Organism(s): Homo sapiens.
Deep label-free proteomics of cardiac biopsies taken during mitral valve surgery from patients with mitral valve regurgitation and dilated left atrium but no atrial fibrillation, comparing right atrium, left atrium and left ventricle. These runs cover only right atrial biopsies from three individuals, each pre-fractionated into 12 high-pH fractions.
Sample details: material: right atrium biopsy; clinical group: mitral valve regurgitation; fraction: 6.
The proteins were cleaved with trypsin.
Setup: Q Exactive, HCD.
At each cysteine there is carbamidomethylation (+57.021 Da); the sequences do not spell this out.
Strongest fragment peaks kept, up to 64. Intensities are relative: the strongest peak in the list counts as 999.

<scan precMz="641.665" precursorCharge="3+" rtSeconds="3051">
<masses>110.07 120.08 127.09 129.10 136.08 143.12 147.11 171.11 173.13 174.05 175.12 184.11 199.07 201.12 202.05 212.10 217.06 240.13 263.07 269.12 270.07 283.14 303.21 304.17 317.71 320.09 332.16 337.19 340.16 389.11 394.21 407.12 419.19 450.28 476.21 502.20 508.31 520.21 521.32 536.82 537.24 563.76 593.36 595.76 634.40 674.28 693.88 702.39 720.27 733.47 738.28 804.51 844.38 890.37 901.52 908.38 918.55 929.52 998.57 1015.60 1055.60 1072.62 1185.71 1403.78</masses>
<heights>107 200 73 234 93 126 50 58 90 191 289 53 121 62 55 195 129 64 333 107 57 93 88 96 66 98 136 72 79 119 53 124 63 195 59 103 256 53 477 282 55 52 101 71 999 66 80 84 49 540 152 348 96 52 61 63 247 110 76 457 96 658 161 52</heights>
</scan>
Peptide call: M[+15.9949]DGSIW[+31.9898]LGPNAVLAFKR [90%]
Modified residues: oxidation on M1 and dioxidation on W6 | Calculated mass: 1921.9720 Da | Explained intensity: 85% | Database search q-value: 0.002 | From protein: L-2-hydroxyglutarate dehydrogenase, mitochondrial (L2HGDH, Q9H9P8) | Organism: Homo sapiens | Measured neutral mass: 1921.973 Da | Order taken from the database: M1-D2
Labelled peaks: y1+ (175.12), y2+ (303.21), y3+ (450.28), y4+ (521.32), y5+ (634.40), y5++ (317.71), y6+ (733.47), y7+ (804.51), y8+ (918.55), y9+ (1015.60), y9++ (508.31), y10+ (1072.62), y10++ (536.82), y11+ (1185.71), y11++ (593.36), y12+ (1403.78), y12++ (702.39), b2+ (263.07), b3+ (320.09), b4+ (407.12), b5+ (520.21), b6+ (738.28), b8+ (908.38), y8-NH3+ (901.52), y9-NH3+ (998.57), y10-NH3+ (1055.60), y12-NH3++ (693.88), b2-CH4SO+ (199.07), b4-H2O+ (389.11), b5-H2O+ (502.20), b6-CH4SO+ (674.28), b6-H2O+ (720.27), b8-CH4SO+ (844.38), b8-H2O+ (890.37), internal LG-CO (143.12), internal LG (171.11), internal SI-CO (173.13), internal PN-CO (184.11), internal SI (201.12), internal PN (212.10), internal GPN (269.12), internal PNA (283.14), internal IW[+31.9898]-CO (304.17), internal IW[+31.9898] (332.16), internal GPNA (340.16), internal SIW[+31.9898] (419.19), internal GSIW[+31.9898] (476.21), F immonium (120.08)